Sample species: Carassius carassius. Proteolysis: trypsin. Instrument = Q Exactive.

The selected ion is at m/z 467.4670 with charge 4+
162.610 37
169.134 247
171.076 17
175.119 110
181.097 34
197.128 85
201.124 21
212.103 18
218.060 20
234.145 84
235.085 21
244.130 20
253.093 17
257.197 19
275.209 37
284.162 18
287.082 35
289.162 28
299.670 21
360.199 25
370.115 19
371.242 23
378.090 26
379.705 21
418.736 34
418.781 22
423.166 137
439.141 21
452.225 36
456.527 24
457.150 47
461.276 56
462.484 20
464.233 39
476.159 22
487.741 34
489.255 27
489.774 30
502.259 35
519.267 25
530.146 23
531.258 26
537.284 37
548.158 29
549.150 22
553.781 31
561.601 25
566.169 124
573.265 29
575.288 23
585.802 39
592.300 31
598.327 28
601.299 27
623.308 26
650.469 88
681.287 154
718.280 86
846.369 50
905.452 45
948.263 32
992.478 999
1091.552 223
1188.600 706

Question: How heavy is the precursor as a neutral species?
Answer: Using (m/z − 1.00728) × 4, the mass is 1865.839 Da.

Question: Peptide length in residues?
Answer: A total of 17 residues.

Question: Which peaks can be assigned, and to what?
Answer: 992.478 y9 | 1188.600 y11 | 169.134 int(PV-CO) | 1091.552 y10 | 566.169 b5 | 197.128 int(PV) | 461.276 y4 | 905.452 y8 | 585.802 y11-H2O++ | 275.209 y2 | 452.225 int(HGEK) | 487.741 y9-H2O++ | 548.158 b5-H2O | 598.327 y5 | 378.090 int(C(cam)GC(cam)) | 299.670 y5++ | 244.130 int(VSG) | 218.060 int(C(cam)G) | 257.197 y2-H2O | 284.162 int(PVS) | 171.076 b2-H2O

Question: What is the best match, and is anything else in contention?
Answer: TSC(cam)GC(cam)LPVSGSYHGEKK
Match confidence: 0.99

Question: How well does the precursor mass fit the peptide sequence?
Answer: Calculated m/z 467.4673 implies an error of -0.6 ppm.

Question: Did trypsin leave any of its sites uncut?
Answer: Number missed: 1, directly after K16.

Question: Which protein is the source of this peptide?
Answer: Ependymin-1 (epd1, P13506, Carassius auratus), residues 154 to 170 (shared; other genes: 1).

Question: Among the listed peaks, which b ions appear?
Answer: b5.